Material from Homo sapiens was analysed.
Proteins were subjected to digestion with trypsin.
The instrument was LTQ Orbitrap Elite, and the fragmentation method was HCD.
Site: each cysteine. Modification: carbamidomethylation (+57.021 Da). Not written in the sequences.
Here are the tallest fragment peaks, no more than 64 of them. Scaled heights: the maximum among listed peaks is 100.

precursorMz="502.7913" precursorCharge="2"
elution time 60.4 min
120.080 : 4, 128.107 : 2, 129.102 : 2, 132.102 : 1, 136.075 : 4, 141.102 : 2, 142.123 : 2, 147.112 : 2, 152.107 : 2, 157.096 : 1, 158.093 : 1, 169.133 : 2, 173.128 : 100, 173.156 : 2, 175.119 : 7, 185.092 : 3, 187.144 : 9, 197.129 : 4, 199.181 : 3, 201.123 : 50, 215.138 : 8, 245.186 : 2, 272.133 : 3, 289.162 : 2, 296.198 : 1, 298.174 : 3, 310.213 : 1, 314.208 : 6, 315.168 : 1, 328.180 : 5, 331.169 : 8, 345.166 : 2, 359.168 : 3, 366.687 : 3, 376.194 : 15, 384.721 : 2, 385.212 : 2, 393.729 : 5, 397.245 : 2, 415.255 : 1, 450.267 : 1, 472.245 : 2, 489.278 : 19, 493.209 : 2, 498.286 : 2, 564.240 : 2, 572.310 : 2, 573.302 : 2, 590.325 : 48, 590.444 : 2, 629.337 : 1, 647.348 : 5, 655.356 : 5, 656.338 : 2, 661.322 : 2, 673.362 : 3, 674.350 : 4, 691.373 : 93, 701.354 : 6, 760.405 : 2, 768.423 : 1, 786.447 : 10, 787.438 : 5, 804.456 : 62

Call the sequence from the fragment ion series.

The uncharged mass of the precursor at m/z 502.7913 (2+) is 1003.568 Da.

y series, C-terminal residue first, counted from water plus a proton (19.018):
y1 175.119: +156.101 = R
y2 289.162: +114.043 = N
y3 376.194: +87.032 = S
y4 489.278: +113.084 = L/I
y5 590.325: +101.047 = T
y6 691.373: +101.048 = T
y7 804.456: +113.083 = L/I
Remainder from the last y ion to MH+: 200.12 = a gap that fits L/I + S, or T + V (order open)

b series (read from the N-terminus; start 1.007, a proton):
b2 201.123: +200.116 = a gap that fits L/I + S, or T + V (order open)
b3 314.208: +113.085 = L/I
b4 415.255: +101.047 = T

These singly charged ions give only part of the sequence: <gap 200.116>LTTLSNR. Any L could be I.

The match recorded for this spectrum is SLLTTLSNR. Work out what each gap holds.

SL accounts for the 200.116 gap (calc. 200.116).
The whole peptide comes to 1003.566 Da, against 1003.568 measured.

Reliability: 0.99
Fragment matches: y1-NH3 158.093; a2 173.128; y1 175.119; int. LT-CO 187.144; int. LT-H2O 197.129; b2 201.123; int. LT 215.138; y2-NH3 272.133; y2 289.162; b3-H2O 296.198; b3 314.208; int. LSN 315.168; y3-NH3 359.168; y3 376.194; y7-H2O(2+) 393.729; b4-H2O 397.245; b4 415.255; y8-H2O(2+) 450.267; y4 489.278; y5-H2O 572.310; y5-NH3 573.302; y5 590.325; y6-H2O 673.362; y6-NH3 674.350; y6 691.373; y7-H2O 786.447; y7-NH3 787.438; y7 804.456